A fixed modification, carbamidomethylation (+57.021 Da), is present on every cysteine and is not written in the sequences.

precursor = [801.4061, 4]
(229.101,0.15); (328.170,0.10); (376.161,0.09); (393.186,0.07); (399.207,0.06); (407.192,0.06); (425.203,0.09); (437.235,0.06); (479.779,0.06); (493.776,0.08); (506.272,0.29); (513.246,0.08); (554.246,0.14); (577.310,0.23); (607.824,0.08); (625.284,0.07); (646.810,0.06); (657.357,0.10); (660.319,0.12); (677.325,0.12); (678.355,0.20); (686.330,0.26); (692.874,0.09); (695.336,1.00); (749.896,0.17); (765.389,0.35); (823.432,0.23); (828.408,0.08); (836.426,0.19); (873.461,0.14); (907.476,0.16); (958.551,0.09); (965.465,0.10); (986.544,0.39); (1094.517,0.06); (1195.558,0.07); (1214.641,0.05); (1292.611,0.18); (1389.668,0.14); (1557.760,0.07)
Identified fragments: 393.186 y2+ +W[Dioxidation]R | 506.272 y3+ +I | 577.310 y4+ +A | 678.355 y5+ +T | 765.389 y6+ +S | 836.426 y7+ +A | 965.465 y8+ +E | 1094.517 y9+ +E | 1195.558 y10+ +T | 1292.611 y11+ +P | 646.810 y11++ | 1389.668 y12+ +P | 695.336 y12++ | 1557.760 y14+ +PA | 873.461 b8+ | 437.235 b8++ | 986.544 b9+ +L | 493.776 b9++ | 1214.641 b11+ +PM | 607.824 b11++ | 657.357 b12++ +V | 692.874 b13++ +A | 749.896 b14++ +N | 823.432 b15++ +F | 907.476 b17++ +PA | 376.161 y2-NH3+ | 686.330 y12-H2O++ | 958.551 a9+ | 229.101 internal PM | 328.170 internal PMV | 399.207 internal PMVA | 425.203 internal PPTE | 513.246 internal PMVAN | 554.246 internal PPTEE | 625.284 internal PPTEEA | 660.319 internal PMVANF
ID: RKGMDTLALPMVANFPAPPTEEASTAIW[Dioxidation]R
ID confidence: 0.90
Modifications: dioxidation on W28
Formula: C141H224N38O43S2
Precursor error: +0.1 ppm
Cleavages seen: 18 of 28
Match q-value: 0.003
From protein: Soluble lytic murein transglycosylase SdpA (sdpA, A0A0H3C7P1)
Location: 277-305
Organism: Caulobacter vibrioides
Measured neutral mass: 3201.595 Da

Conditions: Species: Caulobacter vibrioides. Conditions of this sample: strain: NA1000 derivative; material: cells; extract: anti-FLAG co-immunoprecipitation after formaldehyde crosslinking. Peptides were generated by digestion with trypsin. Instrument = Q Exactive Plus; fragmentation = HCD.